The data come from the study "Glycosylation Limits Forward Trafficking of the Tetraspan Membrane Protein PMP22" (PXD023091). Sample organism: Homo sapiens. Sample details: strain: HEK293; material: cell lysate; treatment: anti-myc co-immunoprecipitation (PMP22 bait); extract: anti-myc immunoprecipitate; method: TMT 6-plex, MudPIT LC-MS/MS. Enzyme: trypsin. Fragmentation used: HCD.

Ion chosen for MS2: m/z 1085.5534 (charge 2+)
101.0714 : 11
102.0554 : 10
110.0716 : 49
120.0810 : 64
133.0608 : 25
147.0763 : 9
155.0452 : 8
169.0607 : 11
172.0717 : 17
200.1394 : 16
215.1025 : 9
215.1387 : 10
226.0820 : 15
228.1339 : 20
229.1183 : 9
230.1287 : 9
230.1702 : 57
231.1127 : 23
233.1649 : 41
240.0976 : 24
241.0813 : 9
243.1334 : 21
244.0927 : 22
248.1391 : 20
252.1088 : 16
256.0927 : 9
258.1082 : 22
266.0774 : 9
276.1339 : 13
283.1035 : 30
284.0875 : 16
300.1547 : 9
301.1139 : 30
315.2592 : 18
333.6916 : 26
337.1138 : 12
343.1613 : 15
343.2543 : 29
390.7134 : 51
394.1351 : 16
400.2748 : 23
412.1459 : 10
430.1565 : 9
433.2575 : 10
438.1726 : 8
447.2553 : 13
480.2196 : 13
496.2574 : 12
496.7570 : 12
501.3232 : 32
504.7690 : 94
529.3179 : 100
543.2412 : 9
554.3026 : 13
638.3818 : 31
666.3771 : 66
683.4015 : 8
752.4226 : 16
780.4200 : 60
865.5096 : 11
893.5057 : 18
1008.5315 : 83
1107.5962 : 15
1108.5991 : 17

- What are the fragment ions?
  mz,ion
133.06,y1+
343.25,b1+
400.27,b2+
529.32,b3+
666.38,b4+
780.42,b5+
893.51,b6+
1008.53,b7+
1107.60,b8+
554.30,b8++
228.13,y2-H2O+
229.12,y2-NH3+
315.26,a1+
501.32,a3+
638.38,a4+
752.42,a5+
865.51,a6+
283.10,internal EGN-H2O
300.15,internal LEG
301.11,internal EGN
343.16,internal NID
430.16,internal EGNE
438.17,internal GEHN
480.22,internal HNID
101.07,imm. Q
102.06,imm. E
110.07,imm. H
120.08,imm. F
230.17,cleaved tag
1108.60,b8+ isotope

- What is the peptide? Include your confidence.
  [TMT6plex]-LGEHNIDVLEGNEQFIN (0.99)

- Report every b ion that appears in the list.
  b1, b2, b3, b4, b5, b6, b7 and b8.

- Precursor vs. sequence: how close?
  The mass error is +0.8 ppm, as the calculated m/z is 1085.5525.

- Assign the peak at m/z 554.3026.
  Identity of m/z 554.3026: b8++ - the first 8 residues (LGEHNIDV), charge 2+.